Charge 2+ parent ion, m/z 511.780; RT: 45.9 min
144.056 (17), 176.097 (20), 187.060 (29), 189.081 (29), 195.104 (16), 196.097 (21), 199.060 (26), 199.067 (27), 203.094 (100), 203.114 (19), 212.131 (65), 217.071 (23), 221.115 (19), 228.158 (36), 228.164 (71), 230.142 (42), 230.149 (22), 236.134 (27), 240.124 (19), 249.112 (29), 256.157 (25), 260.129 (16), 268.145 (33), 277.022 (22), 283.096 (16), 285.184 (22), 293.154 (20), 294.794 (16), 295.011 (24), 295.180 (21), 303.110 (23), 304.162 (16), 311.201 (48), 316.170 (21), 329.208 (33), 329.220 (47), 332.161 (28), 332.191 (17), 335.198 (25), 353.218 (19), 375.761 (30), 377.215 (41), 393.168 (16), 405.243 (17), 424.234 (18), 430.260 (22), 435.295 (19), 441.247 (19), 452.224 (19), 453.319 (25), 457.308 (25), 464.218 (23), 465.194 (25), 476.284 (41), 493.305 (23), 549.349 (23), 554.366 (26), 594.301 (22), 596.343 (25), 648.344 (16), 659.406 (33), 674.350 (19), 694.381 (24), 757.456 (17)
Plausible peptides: none found
Precursor neutral mass: 1021.545 Da

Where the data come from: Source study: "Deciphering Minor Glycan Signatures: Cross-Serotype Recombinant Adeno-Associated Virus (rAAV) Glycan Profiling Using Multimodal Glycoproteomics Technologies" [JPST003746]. Conditions of this sample: organism: adeno-associated virus (recombinant vector); material: purified recombinant AAV vector preparation. The proteins underwent Asp-N digestion. Spectra were acquired on timsTOF fleX MALDI-2.